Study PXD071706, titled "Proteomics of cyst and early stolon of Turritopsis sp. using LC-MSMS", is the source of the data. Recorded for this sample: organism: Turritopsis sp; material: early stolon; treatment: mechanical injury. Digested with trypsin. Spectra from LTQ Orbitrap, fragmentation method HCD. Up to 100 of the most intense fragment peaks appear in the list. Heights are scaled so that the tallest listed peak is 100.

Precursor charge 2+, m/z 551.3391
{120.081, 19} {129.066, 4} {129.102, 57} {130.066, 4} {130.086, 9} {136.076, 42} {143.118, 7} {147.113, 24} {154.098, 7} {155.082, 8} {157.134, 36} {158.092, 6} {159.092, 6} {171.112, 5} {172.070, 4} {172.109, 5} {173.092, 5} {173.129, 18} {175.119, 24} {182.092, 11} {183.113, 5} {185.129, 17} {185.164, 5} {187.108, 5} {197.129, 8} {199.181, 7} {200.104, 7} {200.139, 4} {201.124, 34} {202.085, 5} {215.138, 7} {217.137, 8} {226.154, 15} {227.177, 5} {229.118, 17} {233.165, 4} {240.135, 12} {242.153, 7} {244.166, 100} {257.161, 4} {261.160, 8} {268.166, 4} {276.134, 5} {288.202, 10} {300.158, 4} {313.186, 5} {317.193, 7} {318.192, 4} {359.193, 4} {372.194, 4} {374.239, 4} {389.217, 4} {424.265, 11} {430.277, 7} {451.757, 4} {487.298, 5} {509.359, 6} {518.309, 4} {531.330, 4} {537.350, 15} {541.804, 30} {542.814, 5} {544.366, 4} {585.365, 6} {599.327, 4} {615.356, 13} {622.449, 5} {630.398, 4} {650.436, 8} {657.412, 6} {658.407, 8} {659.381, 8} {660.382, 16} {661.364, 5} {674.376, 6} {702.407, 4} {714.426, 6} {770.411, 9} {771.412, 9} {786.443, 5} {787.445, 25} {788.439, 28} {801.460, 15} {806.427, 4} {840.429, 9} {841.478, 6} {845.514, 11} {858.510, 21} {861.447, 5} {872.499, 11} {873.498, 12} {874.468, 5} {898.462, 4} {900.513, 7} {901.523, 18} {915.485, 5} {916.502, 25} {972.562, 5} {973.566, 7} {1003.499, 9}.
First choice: KQFLLLDPK
Assignment confidence: confident
Molecular formula: C53H88N12O13
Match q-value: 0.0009
Neutral mass: 1100.664 Da
Fragment assignments:
120.08: imm. F
129.10: y1-H2O
130.09: y1-NH3
147.11: y1
226.15: y2-H2O
240.14: b2-NH3
244.17: y2
257.16: b2
359.19: y3
389.22: internal QFL
585.37: y5
630.40: b5
841.48: b7-NH3
845.51: y7
858.51: b7
973.57: y8